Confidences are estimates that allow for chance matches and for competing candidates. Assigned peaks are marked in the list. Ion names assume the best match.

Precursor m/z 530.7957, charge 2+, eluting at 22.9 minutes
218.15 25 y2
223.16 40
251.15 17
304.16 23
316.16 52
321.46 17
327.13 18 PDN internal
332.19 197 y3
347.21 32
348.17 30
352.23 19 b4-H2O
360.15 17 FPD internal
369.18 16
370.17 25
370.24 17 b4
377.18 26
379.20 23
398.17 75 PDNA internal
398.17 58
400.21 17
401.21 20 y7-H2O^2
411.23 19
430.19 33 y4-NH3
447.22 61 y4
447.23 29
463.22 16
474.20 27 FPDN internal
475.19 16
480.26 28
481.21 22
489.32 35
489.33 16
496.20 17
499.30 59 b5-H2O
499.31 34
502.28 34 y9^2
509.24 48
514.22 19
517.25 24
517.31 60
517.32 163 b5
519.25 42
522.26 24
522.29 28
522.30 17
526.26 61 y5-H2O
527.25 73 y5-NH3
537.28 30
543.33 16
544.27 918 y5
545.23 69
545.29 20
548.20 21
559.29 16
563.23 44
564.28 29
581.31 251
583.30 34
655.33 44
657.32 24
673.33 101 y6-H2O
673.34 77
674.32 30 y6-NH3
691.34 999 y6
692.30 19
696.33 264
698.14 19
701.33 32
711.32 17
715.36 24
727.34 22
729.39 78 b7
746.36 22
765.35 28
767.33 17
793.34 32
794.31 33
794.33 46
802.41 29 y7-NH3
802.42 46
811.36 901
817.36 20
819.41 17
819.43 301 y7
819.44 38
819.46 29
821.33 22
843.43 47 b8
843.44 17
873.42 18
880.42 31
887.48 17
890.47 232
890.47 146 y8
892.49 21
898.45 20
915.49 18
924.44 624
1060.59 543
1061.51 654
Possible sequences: {"GLAKFPDNAK": "near certain, 99%"}
Mods: none
Formula: C48H77N13O14
Monoisotopic mass: 1059.5713 Da
Precursor mass error: +5.2 ppm
Share of listed intensity explained: 40%
Observed mass: 1059.577 Da

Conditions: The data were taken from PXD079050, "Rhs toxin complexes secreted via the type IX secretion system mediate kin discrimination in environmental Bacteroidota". The sample under study is from Chryseobacterium nematophagum. Sample conditions: material: culture supernatant (secreted proteins); time: overnight culture; extract: TCA precipitation. Peptides were produced with trypsin as the protease. Acquisition instrument: timsTOF HT.